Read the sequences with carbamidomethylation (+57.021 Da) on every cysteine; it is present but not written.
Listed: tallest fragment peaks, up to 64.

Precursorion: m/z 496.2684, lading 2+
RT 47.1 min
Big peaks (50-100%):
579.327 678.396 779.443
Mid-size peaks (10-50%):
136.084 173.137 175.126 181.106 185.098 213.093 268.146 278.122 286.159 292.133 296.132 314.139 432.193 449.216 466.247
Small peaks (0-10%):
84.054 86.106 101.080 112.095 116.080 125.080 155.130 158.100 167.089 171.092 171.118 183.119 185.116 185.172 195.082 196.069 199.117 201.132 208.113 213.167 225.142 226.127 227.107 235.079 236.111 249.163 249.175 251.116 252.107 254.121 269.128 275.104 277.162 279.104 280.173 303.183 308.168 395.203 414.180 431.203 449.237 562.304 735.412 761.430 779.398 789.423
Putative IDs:
* DPTVIYQR: 99%
Mass error: +8.9 ppm; Matched intensity: 57%; Bond coverage: 5 of 7
Assigned peaks:
* 579.327 = y4
* 779.443 = y6
* 678.396 = y5
* 466.247 = y3
* 296.132 = b3-H2O
* 286.159 = y2-NH3
* 314.139 = b3
* 449.216 = y3-NH3
* 292.133 = internal YQ
* 303.183 = y2
* 562.304 = y4-NH3
* 395.203 = b4-H2O
* 761.430 = y6-H2O

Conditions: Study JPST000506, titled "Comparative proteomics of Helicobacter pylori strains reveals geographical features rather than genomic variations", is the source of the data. The sample: organism: Helicobacter pylori. Digestion enzyme: trypsin.